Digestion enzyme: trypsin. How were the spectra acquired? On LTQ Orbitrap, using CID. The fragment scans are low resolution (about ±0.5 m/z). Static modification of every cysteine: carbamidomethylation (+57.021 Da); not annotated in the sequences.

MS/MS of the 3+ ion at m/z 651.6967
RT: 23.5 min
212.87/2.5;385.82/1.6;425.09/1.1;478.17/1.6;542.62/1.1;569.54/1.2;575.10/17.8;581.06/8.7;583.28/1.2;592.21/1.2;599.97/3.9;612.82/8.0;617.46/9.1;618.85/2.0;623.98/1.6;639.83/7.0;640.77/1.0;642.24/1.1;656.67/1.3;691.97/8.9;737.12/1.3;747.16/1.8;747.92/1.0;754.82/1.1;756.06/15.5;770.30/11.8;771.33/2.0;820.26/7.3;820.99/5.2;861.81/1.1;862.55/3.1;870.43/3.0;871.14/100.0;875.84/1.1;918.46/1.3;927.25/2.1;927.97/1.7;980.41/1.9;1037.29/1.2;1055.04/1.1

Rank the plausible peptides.
* VLTEQALNEGKPANIVEK, 0.99

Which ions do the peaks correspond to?
770.30 is y7 | 599.97 is y11++ | 691.97 is y13++ | 756.06 is y14++ | 820.26 is y15++ | 871.14 is y16++ | 581.06 is y16+++ | 575.10 is y16-H2O+++ | 771.33 is y7 iso1